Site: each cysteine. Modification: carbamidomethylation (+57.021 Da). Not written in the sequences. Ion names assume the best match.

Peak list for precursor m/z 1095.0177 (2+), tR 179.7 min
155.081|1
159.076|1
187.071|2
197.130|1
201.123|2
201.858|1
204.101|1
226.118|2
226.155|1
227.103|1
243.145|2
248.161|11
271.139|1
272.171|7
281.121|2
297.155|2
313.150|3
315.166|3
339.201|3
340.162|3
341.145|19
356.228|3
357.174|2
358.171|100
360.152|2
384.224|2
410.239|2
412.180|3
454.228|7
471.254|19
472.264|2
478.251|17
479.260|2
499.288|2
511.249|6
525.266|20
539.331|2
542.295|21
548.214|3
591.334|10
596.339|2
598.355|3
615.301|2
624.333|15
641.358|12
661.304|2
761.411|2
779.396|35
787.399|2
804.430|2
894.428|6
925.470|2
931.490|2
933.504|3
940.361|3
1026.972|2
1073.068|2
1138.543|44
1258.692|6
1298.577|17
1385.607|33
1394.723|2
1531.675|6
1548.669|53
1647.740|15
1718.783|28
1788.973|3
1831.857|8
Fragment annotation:
- y2 +TK, 248.161
- y4 +TE, 478.251
- y5 +I, 591.334
- y7 +GM, 779.396
- y8 +D, 894.428
- y10 +PF, 1138.543
- y11 +C, 1298.577
- y12 +S, 1385.607
- y13 +Y, 1548.669
- y14 +V, 1647.740
- y15 +A, 1718.783
- y16 +I, 1831.857
- b3 +[Carbamyl]-DAK, 358.171
- b4 +I, 471.254
- b5 +A, 542.295
- b6 +V, 641.358
- b7 +Y, 804.430
- b3-H2O, 340.162
- b3-NH3, 341.145
- b4-NH3, 454.228
- b5-NH3, 525.266
- b6-NH3, 624.333
- b7-NH3, 787.399
- internal-PFDGM, 548.214
- internal-PFDGMI, 661.304
Leading candidate: [Carbamyl]-DAKIAVYSCPFDGMITETK
Estimated probability: 55%
Competing matches: DAK[Carbamyl]IAVYSCPFDGMITETK (45%)
Protein: T-complex protein 1 subunit theta (CCT8, P50990) | Position in protein: 236-254 | Observed mass: 2188.021 Da

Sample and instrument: Sample from Homo sapiens. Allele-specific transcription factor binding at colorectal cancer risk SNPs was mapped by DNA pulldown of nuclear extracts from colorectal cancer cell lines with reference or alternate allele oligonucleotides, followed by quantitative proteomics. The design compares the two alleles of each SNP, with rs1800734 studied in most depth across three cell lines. Sample details: strain: LoVo. The proteins underwent trypsin digestion. Method used for fragmentation: HCD.